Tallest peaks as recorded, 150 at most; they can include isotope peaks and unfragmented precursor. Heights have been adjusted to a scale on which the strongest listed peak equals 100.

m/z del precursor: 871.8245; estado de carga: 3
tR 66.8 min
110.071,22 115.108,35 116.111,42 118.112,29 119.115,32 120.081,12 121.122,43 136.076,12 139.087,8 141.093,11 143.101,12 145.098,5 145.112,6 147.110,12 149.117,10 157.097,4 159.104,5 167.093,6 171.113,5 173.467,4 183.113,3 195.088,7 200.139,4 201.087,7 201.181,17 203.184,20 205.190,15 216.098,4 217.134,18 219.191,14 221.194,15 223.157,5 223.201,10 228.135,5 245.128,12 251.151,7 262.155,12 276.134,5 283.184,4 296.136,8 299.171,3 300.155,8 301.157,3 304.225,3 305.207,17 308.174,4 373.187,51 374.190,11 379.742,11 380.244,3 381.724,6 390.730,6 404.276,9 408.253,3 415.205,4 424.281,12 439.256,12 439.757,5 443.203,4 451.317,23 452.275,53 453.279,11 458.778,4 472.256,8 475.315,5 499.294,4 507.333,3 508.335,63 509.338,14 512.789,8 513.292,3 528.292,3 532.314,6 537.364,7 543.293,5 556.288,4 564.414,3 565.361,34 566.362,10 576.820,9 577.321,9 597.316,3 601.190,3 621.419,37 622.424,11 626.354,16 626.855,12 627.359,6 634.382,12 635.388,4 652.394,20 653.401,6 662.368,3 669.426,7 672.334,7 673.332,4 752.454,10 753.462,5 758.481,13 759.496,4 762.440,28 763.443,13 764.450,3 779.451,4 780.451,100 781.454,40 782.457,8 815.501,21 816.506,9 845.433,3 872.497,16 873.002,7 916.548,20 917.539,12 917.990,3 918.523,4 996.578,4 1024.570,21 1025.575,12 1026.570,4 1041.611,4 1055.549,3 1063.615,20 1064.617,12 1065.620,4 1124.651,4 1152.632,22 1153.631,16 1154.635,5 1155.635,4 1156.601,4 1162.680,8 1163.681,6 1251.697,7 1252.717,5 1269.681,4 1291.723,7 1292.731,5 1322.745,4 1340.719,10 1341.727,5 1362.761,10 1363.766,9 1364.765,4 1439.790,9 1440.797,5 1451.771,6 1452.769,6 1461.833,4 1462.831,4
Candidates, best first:
#1 (itraq8)-FLSQPFQVAEVFTGHLGK(itraq8) [0.99]
Formula: C109[13C]14H189N29[15N]2O31
Precursor mass error: -2.3 ppm
Explained intensity: 71%
Backbone bonds with an ion: 16 of 17
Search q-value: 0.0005
Neutral mass: 2612.452 Da
Stretches of unproven order: P5-F6
Explained peaks: 451.32 -> y1, 508.34 -> y2, 621.42 -> y3, 758.48 -> y4, 379.74 -> y4^2+, 815.50 -> y5, 408.25 -> y5^2+, 916.55 -> y6, 458.78 -> y6^2+, 1063.62 -> y7, 532.31 -> y7^2+, 1162.68 -> y8, 1291.72 -> y9, 1362.76 -> y10, 1461.83 -> y11, 452.28 -> b1, 565.36 -> b2, 652.39 -> b3, 780.45 -> b4, 1024.57 -> b6, 1152.63 -> b7, 1251.70 -> b8, 1322.75 -> b9, 1451.77 -> b10, 634.38 -> b3-H2O, 762.44 -> b4-H2O, 424.28 -> a1, 537.36 -> a2, 752.45 -> a4, 996.58 -> a6, 167.09 -> int GH-CO, 171.11 -> int VA, 195.09 -> int GH, 200.14 -> int QV-CO, 201.09 -> int AE, 216.10 -> int SQ, 217.13 -> int PF-CO, 228.14 -> int QV, 245.13 -> int PF, 251.15 -> int HL, 276.13 -> int FQ, 296.14 -> int TGH, 299.17 -> int QVA, 300.16 -> int VAE, 373.19 -> int QPF, 443.20 -> int FTGH, 472.26 -> int PFQV, 543.29 -> int PFQVA, 672.33 -> int PFQVAE, 110.07 -> immonium H, 115.11 -> tag reporter, 116.11 -> tag reporter, 118.11 -> tag reporter, 119.12 -> tag reporter, 121.12 -> tag reporter, 301.16 -> int VAE isotope, 374.19 -> int QPF isotope, 380.24 -> y4^2+ isotope, 453.28 -> b1 isotope, 509.34 -> y2 isotope, 566.36 -> b2 isotope, 622.42 -> y3 isotope, 635.39 -> b3-H2O isotope, 653.40 -> b3 isotope, 673.33 -> int PFQVAE isotope, 753.46 -> a4 isotope, 763.44 -> b4-H2O isotope, 764.45 -> b4-H2O 2nd isotope, 781.45 -> b4 isotope, 782.46 -> b4 2nd isotope, 816.51 -> y5 isotope, 1025.58 -> b6 isotope, 1026.57 -> b6 2nd isotope, 1064.62 -> y7 isotope, 1065.62 -> y7 2nd isotope, 1153.63 -> b7 isotope, 1154.64 -> b7 2nd isotope, 1155.64 -> b7 3rd isotope, 1163.68 -> y8 isotope, 1292.73 -> y9 isotope, 1363.77 -> y10 isotope, 1364.77 -> y10 2nd isotope, 1452.77 -> b10 isotope, 1462.83 -> y11 isotope
Likely co-fragmented peptide: (itraq8)-VALTGLTVAEYFR, 2+, precursor 872.50. Ions: 475.32 -> b2, 1055.55 -> y9, 1156.60 -> y10, 1269.68 -> y11, 1340.72 -> y12

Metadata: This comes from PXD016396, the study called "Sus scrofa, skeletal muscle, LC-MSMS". Organism(s): Sus scrofa domesticus. Sample details: run type: fraction series; strain: Duroc x Landrace x Large White crossbred; material: longissimus dorsi skeletal muscle; multiplexed diets: control (1.31% lysine), lysine deficiency (0.83% lysine), lysine rescue, pooled reference; fraction: 14. Protein digestion was performed with trypsin. MS2 spectra: HCD, acquired on Orbitrap Fusion.